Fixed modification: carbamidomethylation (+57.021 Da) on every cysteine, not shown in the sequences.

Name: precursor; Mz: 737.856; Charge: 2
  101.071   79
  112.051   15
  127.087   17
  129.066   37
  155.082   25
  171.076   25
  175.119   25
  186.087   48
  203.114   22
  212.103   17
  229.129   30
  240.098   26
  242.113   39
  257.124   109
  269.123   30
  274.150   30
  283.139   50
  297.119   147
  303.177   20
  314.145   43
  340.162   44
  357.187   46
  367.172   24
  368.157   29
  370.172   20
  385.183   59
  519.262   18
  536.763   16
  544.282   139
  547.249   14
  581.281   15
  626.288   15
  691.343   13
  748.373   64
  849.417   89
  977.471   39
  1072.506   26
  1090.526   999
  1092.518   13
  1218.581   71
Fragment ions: 1090.526 -> y12+; 297.119 -> b4-NH3+; 544.282 -> y6+; 257.124 -> b3+; 849.417 -> y9+; 101.071 -> a2+; 1218.581 -> y14+; 748.373 -> y8+; 385.183 -> b5+; 186.087 -> QG internal; 357.187 -> y4-NH3+; 314.145 -> b4+; 977.471 -> y11+; 242.113 -> GAP[Oxidation] internal; 129.066 -> b2+; 229.129 -> a3+; 368.157 -> b5-NH3+; 1072.506 -> y12-H2O+; 240.098 -> b3-NH3+; 171.076 -> P[Oxidation]G internal; 175.119 -> y1+; 367.172 -> b5-H2O+; 370.172 -> QGAP[Oxidation] internal; 303.177 -> y3+; 536.763 -> y12-H2O++; 626.288 -> b8+; 581.281 -> y13++; 547.249 -> P[Oxidation]GATGF internal
First choice: GAQGAP[Oxidation]GATGFP[Oxidation]GAAGR (likely, 75%)

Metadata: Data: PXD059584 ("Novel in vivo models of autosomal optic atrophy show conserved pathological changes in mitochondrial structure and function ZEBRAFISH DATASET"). The sample is from Danio rerio. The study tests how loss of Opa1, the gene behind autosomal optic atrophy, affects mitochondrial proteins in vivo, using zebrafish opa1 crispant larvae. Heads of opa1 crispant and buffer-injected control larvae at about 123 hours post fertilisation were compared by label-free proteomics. Experimental condition: material: larval heads. Proteolysis was carried out with trypsin. The measurements were made on Q Exactive. Fragment m/z values are singly charged equivalents where a charge could be assigned, and as recorded otherwise.